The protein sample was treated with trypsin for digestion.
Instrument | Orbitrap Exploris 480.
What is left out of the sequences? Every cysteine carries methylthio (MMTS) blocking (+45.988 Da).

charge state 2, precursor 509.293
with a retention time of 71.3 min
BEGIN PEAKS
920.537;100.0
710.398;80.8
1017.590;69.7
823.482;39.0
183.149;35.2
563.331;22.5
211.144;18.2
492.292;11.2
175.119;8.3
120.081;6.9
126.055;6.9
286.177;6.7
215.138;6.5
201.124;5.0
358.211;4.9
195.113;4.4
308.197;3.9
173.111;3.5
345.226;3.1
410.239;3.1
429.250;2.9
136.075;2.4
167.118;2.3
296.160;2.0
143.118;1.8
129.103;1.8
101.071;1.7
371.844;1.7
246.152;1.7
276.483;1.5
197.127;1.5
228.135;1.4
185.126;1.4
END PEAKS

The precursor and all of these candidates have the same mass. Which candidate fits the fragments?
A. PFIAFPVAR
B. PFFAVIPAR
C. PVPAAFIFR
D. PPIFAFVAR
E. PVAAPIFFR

D

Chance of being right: 0.90
Marked peaks: 120.081 -> imm(F), 167.118 -> a2, 175.119 -> y1, 183.149 -> int(PI-CO), 195.113 -> b2, 211.144 -> int(PI), 246.152 -> y2, 308.197 -> b3, 345.226 -> y3, 358.211 -> int(PIF), 429.250 -> int(PIFA), 492.292 -> y4, 563.331 -> y5, 710.398 -> y6, 823.482 -> y7, 920.537 -> y8, 1017.590 -> precursor